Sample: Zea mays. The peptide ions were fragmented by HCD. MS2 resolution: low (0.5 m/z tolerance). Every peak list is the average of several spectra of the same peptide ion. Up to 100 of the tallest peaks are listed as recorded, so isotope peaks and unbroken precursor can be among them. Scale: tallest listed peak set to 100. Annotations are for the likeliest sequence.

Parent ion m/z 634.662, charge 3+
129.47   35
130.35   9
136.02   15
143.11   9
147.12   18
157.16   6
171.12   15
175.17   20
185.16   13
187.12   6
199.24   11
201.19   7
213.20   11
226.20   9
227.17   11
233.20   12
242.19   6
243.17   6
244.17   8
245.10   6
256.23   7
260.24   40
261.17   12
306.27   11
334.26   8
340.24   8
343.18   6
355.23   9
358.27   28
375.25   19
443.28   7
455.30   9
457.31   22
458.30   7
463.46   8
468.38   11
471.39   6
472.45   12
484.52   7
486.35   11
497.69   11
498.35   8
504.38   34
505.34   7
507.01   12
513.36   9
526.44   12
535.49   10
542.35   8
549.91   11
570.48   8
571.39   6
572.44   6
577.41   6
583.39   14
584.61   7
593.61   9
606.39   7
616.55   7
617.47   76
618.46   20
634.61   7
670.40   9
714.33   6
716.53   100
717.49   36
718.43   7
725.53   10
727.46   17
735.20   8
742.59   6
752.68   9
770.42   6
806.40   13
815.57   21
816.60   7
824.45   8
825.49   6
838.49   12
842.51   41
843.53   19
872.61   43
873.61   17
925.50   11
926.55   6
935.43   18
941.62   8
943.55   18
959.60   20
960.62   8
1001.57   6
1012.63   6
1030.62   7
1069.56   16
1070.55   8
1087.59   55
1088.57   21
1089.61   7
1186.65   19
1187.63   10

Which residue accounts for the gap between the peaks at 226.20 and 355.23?
The interval measures 129.03 and matches glutamate (E), residue mass 129.04.

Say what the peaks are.
- y1, 147.12
- b2, 226.20
- y2-H2O, 242.19
- y2, 260.24
- b3, 355.23
- y3-NH3, 358.27
- y3, 375.25
- b9-H2O²⁺, 463.46
- b4, 468.38
- y9-H2O²⁺, 471.39
- b9²⁺, 472.45
- y4-H2O, 486.35
- y4, 504.38
- y4+i, 505.34
- b10-H2O²⁺, 507.01
- b11-H2O²⁺, 535.49
- b5, 583.39
- y5, 617.47
- y5+i, 618.46
- b6, 670.40
- y6, 716.53
- y6+i, 717.49
- b7, 727.46
- y7, 815.57
- y7+i, 816.60
- b8-H2O, 824.45
- b8, 842.51
- b8+i, 843.53
- y8, 872.61
- y8+i, 873.61
- b9-H2O, 925.50
- y9-H2O, 941.62
- b9, 943.55
- y9, 959.60
- y9+i, 960.62
- b10-H2O, 1012.63
- b10, 1030.62
- b11-H2O, 1069.56
- b11, 1087.59
- b11+i, 1088.57
- b12, 1186.65
- b12+i, 1187.63

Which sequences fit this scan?
1) KPEIDSGDTSGVVLEDIK (prob. 99%)

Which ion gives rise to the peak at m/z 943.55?
The annotation at m/z 943.55 is b9, which stands for the first 9 residues (KPEIDSGDT), charge 1+.

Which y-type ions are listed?
y1, y2, y3, y4, y5, y6, y7, y8 and y9.

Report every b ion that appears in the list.
b2, b3, b4, b5, b6, b7, b8, b9, b10, b11 and b12.

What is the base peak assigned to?
m/z 716.53 is labelled y6, which refers to the last 6 residues (VLEDIK), charge 1+.